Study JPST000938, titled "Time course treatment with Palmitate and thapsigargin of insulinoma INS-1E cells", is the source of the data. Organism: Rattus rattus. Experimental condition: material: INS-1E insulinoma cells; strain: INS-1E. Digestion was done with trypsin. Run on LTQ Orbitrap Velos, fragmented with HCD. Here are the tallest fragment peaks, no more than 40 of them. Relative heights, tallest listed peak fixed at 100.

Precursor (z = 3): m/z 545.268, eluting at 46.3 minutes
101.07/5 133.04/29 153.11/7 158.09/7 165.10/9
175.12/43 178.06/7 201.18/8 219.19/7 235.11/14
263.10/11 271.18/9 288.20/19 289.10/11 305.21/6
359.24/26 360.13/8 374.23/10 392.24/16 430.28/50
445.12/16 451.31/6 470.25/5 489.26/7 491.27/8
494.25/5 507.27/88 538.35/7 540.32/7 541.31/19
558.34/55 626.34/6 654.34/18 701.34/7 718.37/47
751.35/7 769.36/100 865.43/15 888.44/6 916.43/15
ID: (+304.21)-SDFDFC(+57.02)QAAIR
Conf.: 99%
Modified residues: an iTRAQ 8-plex tag on the N-terminus and carbamidomethylation on C6
Elemental formula: C64[13C]7H108N19[15N]O22S
Share of listed intensity explained: 86%
Cleavages seen: 10 of 10
Residues whose order the peaks leave open: none
What each peak is: Q immonium = 101.07, C(cam) immonium = 133.04, y1-NH3 = 158.09, y1 = 175.12, int(DF-CO) = 235.11, int(DF) = 263.10, y2-NH3 = 271.18, y2 = 288.20, int(C(+57.02)Q) = 289.10, cleaved tag = 305.21, y3 = 359.24, int(C(+57.02)QA) = 360.13, b1 = 392.24, y4 = 430.28, b2-H2O = 489.26, b2 = 507.27, y5-NH3 = 541.31, y5 = 558.34, a3 = 626.34, b3 = 654.34, y6-NH3 = 701.34, y6 = 718.37, b4-H2O = 751.35, b4 = 769.36, y7 = 865.43, a5 = 888.44, b5 = 916.43